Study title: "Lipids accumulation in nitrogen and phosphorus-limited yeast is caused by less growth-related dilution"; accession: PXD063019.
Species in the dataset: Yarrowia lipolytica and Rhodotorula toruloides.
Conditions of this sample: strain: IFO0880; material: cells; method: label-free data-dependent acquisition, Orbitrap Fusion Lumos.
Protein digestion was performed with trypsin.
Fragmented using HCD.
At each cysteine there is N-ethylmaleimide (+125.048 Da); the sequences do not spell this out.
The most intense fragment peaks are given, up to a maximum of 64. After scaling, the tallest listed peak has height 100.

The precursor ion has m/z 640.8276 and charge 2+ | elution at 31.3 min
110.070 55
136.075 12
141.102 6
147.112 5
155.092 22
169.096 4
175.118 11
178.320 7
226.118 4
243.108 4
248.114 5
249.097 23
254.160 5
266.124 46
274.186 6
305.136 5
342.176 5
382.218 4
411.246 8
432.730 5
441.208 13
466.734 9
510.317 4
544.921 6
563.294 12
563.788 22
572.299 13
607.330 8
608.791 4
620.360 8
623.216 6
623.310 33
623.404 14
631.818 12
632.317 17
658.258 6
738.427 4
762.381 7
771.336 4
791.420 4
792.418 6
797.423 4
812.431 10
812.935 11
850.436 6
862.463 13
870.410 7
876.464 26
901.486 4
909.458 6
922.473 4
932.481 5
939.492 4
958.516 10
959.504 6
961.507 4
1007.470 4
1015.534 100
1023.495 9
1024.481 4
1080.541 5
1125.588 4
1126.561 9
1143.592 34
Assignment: HQGGYDIVHVR
ID confidence: 99%
Chemical formula: C56H85N19O16; Monoisotopic mass: 1279.6422 Da; Intensity explained: 61%; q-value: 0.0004; Observed mass: 1279.641 Da; Order not shown by the fragments: none
Peak annotations:
110.070 55 immonium H
136.075 12 immonium Y
141.102 6 none
147.112 5 none
155.092 22 none
169.096 4 none
175.118 11 y1
178.320 7 none
226.118 4 none
243.108 4 internal-QGG
248.114 5 b2-18
249.097 23 b2-17
254.160 5 none
266.124 46 b2
274.186 6 y2
305.136 5 b3-18
342.176 5 none
382.218 4 none
411.246 8 y3
432.730 5 none
441.208 13 none
466.734 9 none
510.317 4 y4
544.921 6 none
563.294 12 y10-18^2
563.788 22 y10-17^2
572.299 13 y10^2
607.330 8 none
608.791 4 none
620.360 8 none
623.216 6 none
623.310 33 none
623.404 14 y5
631.818 12 precursor-18^2
632.317 17 precursor-17^2
658.258 6 b6
738.427 4 y6
762.381 7 none
771.336 4 b7
791.420 4 none
792.418 6 none
797.423 4 none
812.431 10 none
812.935 11 none
850.436 6 none
862.463 13 none
870.410 7 b8
876.464 26 none
901.486 4 y7
909.458 6 none
922.473 4 none
932.481 5 none
939.492 4 none
958.516 10 y8
959.504 6 none
961.507 4 none
1007.470 4 b9
1015.534 100 y9
1023.495 9 none
1024.481 4 none
1080.541 5 none
1125.588 4 y10-18
1126.561 9 y10-17
1143.592 34 y10